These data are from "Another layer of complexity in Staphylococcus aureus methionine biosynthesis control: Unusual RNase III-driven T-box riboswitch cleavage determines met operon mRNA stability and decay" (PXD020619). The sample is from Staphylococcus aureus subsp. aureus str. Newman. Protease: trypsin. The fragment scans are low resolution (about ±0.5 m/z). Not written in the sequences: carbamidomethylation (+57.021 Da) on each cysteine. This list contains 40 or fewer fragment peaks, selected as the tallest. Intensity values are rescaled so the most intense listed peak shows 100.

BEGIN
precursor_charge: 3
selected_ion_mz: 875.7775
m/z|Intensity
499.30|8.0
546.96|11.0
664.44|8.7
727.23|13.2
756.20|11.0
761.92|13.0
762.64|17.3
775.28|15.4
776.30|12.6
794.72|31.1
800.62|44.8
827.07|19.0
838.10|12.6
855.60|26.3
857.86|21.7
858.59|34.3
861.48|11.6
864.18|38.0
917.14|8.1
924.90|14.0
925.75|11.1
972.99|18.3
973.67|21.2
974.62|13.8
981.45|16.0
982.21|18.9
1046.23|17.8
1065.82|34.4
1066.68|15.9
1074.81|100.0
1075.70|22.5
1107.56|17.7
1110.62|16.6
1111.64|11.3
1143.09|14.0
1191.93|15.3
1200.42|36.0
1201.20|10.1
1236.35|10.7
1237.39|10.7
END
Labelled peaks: 499.30 [y4], 973.67 [y8], 1110.62 [y9 +H], 924.90 [y15^2+], 981.45 [y16^2+ +I], 1046.23 [y17^2+ +E], 1074.81 [y18^2+ +G], 1200.42 [y20^2+ +DK[Label:13C(6)15N(2)]], 800.62 [y20^3+], 664.44 [b6], 827.07 [b14^2+], 1236.35 [b21^2+], 858.59 [y14-18^2+], 775.28 [y6 or y12^2+], 974.62 [y8 13C], 1111.64 [y9 13C]
Proposed peptides: {"LLDK[Label:13C(6)15N(2)]GEIDANYFQHTPYLNTEK[Label:13C(6)15N(2)]": "fairly confident, 90%"}
Calculated monoisotopic mass: 2624.3093 Da; Error: +0.5 ppm; Share of listed intensity explained: 48%; Cleavages seen: 9 of 21; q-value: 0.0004; Neutral mass: 2624.311 Da; Residues the ladder does not order: D3-K4, D8-Q13, T15-L18, N19-E21